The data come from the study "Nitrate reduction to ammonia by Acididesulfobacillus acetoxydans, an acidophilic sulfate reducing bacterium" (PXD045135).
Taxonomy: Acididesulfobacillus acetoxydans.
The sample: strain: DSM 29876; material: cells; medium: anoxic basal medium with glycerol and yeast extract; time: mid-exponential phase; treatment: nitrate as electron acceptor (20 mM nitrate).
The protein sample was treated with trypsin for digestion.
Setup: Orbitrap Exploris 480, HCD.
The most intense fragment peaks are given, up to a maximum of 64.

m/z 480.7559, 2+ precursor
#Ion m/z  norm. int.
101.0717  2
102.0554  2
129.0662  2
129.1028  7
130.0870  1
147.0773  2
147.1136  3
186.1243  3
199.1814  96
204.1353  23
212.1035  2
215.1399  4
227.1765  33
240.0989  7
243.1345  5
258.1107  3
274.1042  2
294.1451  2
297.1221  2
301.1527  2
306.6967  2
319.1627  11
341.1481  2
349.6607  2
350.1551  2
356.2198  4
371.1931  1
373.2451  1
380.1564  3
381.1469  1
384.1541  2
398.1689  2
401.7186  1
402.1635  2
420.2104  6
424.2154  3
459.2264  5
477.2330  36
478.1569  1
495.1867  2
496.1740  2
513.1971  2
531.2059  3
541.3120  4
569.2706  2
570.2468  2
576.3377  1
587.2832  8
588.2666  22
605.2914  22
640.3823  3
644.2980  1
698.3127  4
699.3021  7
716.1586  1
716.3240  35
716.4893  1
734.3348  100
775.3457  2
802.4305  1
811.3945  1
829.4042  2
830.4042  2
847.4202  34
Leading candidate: LLEQGTDGK
Chance of being right: 0.99
PTMs: none
Formula: C40H69N11O16
Share of listed intensity explained: 88%
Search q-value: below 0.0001
Precursor neutral mass: 959.497 Da
Order taken from the database: none
Ion assignments: y1+ 147.1136 | y2+ 204.1353 | y3+ 319.1627 | y4+ 420.2104 | y5+ 477.2330 | y6+ 605.2914 | y7+ 734.3348 | y8+ 847.4202 | y8++ 424.2154 | b2+ 227.1765 | b3+ 356.2198 | y1-H2O+ 129.1028 | y1-NH3+ 130.0870 | y2-H2O+ 186.1243 | y3-H2O+ 301.1527 | y5-H2O+ 459.2264 | y6-H2O+ 587.2832 | y6-NH3+ 588.2666 | y6-H2O++ 294.1451 | y7-H2O+ 716.3240 | y8-H2O+ 829.4042 | a2+ 199.1814 | internal LE-CO 215.1399 | internal EQ-H2O 240.0989 | internal LE 243.1345 | internal EQ 258.1107 | internal GTD 274.1042 | internal LEQ 371.1931 | internal QGTD 402.1635 | Q immonium 101.0717 | E immonium 102.0554
Probably mixed in: IVRGDVPESVKDK (3+, m/z 481.27): b5+ 541.3120 | y5+ 576.3377 | b6+ 640.3823 | y7+ 802.4305